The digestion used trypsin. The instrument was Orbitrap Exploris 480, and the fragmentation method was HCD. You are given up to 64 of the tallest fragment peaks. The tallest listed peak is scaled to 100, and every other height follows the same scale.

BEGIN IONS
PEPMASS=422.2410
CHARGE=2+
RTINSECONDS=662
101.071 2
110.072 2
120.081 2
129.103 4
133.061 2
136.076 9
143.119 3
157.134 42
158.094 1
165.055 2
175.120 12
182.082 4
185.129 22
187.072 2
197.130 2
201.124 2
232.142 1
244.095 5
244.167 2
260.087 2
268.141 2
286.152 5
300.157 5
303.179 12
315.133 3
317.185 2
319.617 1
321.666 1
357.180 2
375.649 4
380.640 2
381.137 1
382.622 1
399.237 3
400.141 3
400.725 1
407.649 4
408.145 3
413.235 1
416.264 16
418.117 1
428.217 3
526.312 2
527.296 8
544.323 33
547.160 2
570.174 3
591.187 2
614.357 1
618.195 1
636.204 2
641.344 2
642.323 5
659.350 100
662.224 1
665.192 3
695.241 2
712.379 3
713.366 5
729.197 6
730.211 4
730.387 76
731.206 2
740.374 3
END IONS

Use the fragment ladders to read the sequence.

The neutral mass is 842.467 Da for the 2+ precursor at m/z 422.2410.

Take water plus a proton (19.018) as the start and read the y series from the C-terminus:
y1 175.120: +156.102 = R
y2 303.179: +128.059 = Q
y3 416.264: +113.085 = L/I
y4 544.323: +128.059 = Q
y5 659.350: +115.027 = D
y6 730.387: +71.037 = A
Gap from the last y ion to MH+: 113.09 = L/I

b-ion ladder, read starting at the N-terminus, from a single proton (1.007):
b2 185.129: +184.122 = a gap consistent with A + L/I
b3 300.157: +115.028 = D
b4 428.217: +128.060 = Q
Difference between MH+ less water and the last b ion: 397.25 = residues not identified by this step

Spectrum assigned to LADQIQR (calc. 842.461 Da). Telling L from I takes more than these masses.

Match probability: 0.99
Fragment annotation: y5 659.350, y6 730.387, a2 157.134, y4 544.323, b2 185.129, y3 416.264, y2 303.179, y1 175.120, y4-NH3 527.296, DQ internal 244.095, y5-NH3 642.323, y6-NH3 713.366, y2-NH3 286.152, b3 300.157, ADQ internal 315.133, y6-H2O 712.379, b4 428.217, y3-NH3 399.237, imm Q 101.071, DQI internal 357.180, AD internal 187.072, y4-H2O 526.312, y5-H2O 641.344, y5-NH3++ 321.666, y1-NH3 158.094, p-H2O++ 413.235